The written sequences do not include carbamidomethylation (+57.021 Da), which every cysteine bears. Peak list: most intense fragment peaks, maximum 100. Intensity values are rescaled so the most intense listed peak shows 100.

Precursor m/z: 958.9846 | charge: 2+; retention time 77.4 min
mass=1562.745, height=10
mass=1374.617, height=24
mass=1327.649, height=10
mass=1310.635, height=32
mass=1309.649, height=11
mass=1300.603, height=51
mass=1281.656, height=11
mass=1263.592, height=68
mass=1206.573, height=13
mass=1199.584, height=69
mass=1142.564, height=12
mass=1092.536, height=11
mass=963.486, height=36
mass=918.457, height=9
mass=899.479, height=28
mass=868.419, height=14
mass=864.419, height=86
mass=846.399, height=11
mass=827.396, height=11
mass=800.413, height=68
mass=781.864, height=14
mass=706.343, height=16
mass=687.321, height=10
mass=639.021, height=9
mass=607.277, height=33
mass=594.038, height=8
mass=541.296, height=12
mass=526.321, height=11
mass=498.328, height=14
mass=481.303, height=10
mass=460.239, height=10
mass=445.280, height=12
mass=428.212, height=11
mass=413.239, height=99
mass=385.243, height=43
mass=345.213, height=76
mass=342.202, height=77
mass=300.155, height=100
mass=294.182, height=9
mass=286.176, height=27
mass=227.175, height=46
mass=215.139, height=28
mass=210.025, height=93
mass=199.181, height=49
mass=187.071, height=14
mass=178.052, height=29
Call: ILDALQGNEVGTVM(ox)DPTK [99%]
Modified residues: oxidation on M14
Formula: C81H137N21O30S
Calculated mass: 1915.9561 Da
Mass error: -0.8 ppm
Bonds covered: 13 of 17
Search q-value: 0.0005
Precursor neutral mass: 1915.955 Da
Order not shown by the fragments: G11-T12, P16-K18
Explained peaks: internal LDA at 300.155 | b4 at 413.239 | y8 at 864.419 | b3 at 342.202 | y3 at 345.213 | y12-CH4SO at 1199.584 | y12 at 1263.592 | y8-CH4SO at 800.413 | a2 at 199.181 | b2 at 227.175 | a4 at 385.243 | y9 at 963.486 | y5 at 607.277 | y9-CH4SO at 899.479 | y13-NH3 at 1374.617 | y6 at 706.343 | internal DA at 187.071 | a5 at 498.328 | y11 at 1206.573 | y11-CH4SO at 1142.564 | y8-H2O at 846.399 | internal DALQ at 428.212 | b5 at 526.321 | y10 at 1092.536 | y4 at 460.239 | y13-CH4SO at 1327.649 | y13-H2O^2 at 687.321

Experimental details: The sample analysed here came from Salmo salar. Conditions of this sample: material: blood plasma. The enzyme used for digestion was trypsin. Note that the instrument was Q Exactive.